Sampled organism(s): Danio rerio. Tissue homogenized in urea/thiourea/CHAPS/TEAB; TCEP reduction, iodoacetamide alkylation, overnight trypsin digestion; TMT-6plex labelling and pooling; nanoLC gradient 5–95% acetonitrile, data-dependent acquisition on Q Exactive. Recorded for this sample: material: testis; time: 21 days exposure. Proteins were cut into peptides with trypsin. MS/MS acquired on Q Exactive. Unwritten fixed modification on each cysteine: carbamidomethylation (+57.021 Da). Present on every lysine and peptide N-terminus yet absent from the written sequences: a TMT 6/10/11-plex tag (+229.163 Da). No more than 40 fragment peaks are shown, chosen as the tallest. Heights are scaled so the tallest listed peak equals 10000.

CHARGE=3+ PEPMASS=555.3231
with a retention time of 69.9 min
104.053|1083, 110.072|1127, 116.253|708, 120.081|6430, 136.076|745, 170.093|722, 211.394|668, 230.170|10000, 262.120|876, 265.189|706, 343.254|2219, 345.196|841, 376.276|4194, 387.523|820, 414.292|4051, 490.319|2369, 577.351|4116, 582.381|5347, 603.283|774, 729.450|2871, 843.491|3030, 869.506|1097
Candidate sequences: {"IAPAFNMLSNK": "confident"}
Bonds covered: 8 of 10; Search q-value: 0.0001; Organism: Danio rerio; Order not shown by the fragments: P3-A4, M7-L8
Identified fragments: imm. M at 104.05, imm. F at 120.08, cleaved tag at 230.17, internal FN at 262.12, b1 at 343.25, y1 at 376.28, b2 at 414.29, y2 at 490.32, y3 at 577.35, b4 at 582.38, b5 at 729.45, b6 at 843.49